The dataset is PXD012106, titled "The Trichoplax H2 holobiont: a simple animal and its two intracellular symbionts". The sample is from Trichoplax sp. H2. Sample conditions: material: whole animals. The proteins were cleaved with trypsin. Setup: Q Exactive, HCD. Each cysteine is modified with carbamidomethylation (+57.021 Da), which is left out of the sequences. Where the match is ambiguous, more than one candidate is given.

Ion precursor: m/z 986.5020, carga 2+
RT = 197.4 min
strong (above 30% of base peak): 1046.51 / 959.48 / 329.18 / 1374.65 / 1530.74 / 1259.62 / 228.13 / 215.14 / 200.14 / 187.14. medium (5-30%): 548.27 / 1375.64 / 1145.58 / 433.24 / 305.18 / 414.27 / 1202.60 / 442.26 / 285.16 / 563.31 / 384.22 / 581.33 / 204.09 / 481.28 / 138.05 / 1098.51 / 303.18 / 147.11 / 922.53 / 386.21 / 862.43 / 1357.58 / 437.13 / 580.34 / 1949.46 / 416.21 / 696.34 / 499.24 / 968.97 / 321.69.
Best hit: TLNIGVDGGVSPSNIDQSAK - 99%
Precursor error: -0.7 ppm; Share of listed intensity explained: 88%; Cleavages seen: 14 of 19; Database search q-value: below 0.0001; Protein match: Ribulose-phosphate 3-epimerase (TRIADDRAFT_21066, B3RPM5); Measured neutral mass: 1970.989 Da
Ions assigned:
1046.51  y10
959.48  y9
329.18  b3
1374.65  y14
1530.74  y16
1259.62  y13
228.13  internal LN
215.14  b2
200.14  y2-H2O
187.14  a2
548.27  y5
1145.58  y11
433.24  y4
305.18  y3
414.27  a4
1202.60  y12
442.26  b4
285.16  internal NIG
384.22  internal NIGV
581.33  b6-NH3
481.28  b5-H2O
147.11  y1
862.43  y8
580.34  b6-H2O
416.21  y4-NH3